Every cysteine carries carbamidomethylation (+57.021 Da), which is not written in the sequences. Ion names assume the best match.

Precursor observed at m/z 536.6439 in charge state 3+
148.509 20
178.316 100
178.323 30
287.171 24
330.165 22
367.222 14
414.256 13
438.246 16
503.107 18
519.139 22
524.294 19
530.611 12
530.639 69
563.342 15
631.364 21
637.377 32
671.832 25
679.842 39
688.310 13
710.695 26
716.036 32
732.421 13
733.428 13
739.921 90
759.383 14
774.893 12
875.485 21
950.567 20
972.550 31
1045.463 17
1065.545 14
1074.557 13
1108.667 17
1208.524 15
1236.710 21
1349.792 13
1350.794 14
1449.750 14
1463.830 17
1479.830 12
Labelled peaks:
739.921: c13++
530.639: parent-H2O+++
637.377: c6+
972.550: z8+
1236.710: c11+
875.485: y7+
631.364: y5+
524.294: c5+
1463.830: z13+
438.246: y7++
1350.794: c12+ isotope
367.222: b7++
733.428: b7+
1349.792: c12+
732.421: z13++
Putative IDs:
1. QAVAHLIPFIELEK | 0.99
Precursor error: +1.0 ppm
Matched intensity: 42%
Backbone bonds with an ion: 8 of 13

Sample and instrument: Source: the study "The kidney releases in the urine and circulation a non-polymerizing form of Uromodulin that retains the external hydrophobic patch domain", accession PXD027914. The sample: organism: Homo sapiens; method: Orbitrap Fusion Lumos, trypsin digest, EThcD. The digesting enzyme was trypsin. Fragmentation = EThcD.